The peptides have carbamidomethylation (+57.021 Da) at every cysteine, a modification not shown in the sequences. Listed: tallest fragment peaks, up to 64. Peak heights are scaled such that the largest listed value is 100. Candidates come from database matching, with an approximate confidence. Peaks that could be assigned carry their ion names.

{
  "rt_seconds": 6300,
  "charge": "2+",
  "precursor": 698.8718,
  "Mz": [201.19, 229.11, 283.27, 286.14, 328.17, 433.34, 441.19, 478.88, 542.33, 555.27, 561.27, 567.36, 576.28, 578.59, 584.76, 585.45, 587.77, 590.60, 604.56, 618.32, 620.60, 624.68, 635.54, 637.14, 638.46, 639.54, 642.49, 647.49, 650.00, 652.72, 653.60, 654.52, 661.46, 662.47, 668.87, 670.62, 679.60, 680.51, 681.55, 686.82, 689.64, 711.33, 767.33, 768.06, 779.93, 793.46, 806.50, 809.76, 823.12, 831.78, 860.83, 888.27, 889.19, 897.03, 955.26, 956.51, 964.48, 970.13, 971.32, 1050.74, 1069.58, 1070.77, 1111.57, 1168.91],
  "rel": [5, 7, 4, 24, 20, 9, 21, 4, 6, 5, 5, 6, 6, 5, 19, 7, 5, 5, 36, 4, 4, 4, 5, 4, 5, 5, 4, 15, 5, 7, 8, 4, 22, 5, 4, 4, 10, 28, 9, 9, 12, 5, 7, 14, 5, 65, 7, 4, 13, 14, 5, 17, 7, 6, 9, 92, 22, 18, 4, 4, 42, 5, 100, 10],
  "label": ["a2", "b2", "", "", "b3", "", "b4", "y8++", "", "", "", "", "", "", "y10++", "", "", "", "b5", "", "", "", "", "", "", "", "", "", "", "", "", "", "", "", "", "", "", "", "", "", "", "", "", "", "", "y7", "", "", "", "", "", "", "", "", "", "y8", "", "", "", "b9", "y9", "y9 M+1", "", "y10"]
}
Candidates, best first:
1. DIVIYPDAYSIK (confidence 0.90)
PTMs: none; Monoisotopic mass: 1395.7286 Da; Precursor mass error: +0.3 ppm; Matched intensity: 39%; Backbone bonds with an ion: 5 of 11; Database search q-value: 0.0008; Organism: Staphylococcus aureus; Measured neutral mass: 1395.729 Da

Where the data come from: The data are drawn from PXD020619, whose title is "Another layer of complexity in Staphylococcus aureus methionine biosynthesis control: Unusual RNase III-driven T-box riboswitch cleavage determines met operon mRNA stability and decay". The material is from Staphylococcus aureus subsp. aureus str. Newman. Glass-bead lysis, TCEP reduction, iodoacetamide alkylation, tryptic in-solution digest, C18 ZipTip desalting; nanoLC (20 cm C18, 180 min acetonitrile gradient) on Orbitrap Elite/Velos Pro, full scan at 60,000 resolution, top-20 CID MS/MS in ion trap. For digestion, trypsin was used. Dissociation method: CID. The fragment scans are low resolution (about ±0.5 m/z).